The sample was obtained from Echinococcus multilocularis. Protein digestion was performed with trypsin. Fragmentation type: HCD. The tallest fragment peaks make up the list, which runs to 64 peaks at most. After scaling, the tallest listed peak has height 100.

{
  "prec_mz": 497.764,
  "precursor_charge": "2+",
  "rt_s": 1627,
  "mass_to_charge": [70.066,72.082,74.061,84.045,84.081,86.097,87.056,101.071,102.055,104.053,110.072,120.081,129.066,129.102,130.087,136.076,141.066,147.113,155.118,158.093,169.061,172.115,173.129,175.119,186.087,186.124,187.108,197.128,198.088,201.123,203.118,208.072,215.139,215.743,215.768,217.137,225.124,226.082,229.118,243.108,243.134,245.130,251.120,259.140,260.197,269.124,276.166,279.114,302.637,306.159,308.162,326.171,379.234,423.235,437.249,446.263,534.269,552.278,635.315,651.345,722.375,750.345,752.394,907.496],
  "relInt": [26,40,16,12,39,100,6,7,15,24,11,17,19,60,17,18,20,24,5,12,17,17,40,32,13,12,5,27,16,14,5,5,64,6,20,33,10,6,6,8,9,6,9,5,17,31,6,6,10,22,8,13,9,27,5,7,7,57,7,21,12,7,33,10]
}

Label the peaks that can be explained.
y1 at 175.119; y2 at 276.166; y3 at 423.235; y4 at 552.278; y5 at 651.345; y6 at 752.394; b2 at 243.134; y1-NH3 at 158.093; y2-NH3 at 259.140; y4-H2O at 534.269; b2-H2O at 225.124; a1 at 102.055; a2 at 215.139; immonium V at 72.082; immonium T at 74.061; immonium E-H2O at 84.045; immonium L/I at 86.097; immonium F at 120.081

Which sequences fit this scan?
EITVEFTR (prob. 0.99)